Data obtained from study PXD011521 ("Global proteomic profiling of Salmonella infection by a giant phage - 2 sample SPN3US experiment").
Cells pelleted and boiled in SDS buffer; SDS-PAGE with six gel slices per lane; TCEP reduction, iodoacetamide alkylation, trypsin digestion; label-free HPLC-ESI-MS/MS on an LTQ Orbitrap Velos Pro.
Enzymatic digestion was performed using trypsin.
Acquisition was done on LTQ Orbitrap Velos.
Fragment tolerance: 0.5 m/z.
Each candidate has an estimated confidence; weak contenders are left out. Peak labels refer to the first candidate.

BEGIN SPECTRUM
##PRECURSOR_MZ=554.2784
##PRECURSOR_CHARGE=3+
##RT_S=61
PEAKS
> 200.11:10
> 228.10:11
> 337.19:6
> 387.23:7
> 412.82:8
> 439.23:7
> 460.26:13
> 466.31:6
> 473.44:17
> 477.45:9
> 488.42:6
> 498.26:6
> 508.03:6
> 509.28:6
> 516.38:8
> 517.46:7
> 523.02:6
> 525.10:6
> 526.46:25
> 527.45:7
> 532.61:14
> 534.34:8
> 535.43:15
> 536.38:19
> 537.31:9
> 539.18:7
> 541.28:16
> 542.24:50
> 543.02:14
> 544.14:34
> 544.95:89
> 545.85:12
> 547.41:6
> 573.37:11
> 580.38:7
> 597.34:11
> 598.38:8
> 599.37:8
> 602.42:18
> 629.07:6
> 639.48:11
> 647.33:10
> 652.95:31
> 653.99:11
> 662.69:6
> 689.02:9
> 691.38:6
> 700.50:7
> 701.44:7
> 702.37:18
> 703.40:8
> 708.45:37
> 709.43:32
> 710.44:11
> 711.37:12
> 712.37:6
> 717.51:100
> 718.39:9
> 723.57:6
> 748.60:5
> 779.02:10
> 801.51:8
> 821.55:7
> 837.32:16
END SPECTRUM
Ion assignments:
200.11: a2
228.10: b2
337.19: y2
412.82: b8^2+
466.31: y3
477.45: b9^2+
498.26: b5
532.61: y8^2+
534.34: b10^2+
573.37: y9-H2O^2+
580.38: b6-NH3
597.34: b6
639.48: y10^2+
689.02: y11^2+
708.45: y5
711.37: b7
712.37: b7 isotope
717.51: y12^2+
837.32: y6
Sequence: NLGVNVNLENQEW(kyn)K - probable, 90%
Formula: C71H113N21O25; Calculated monoisotopic mass: 1659.8216 Da; Matched intensity: 32%; Measured neutral mass: 1659.813 Da; Order not fixed by the main ion series: N1-L2, W13-K14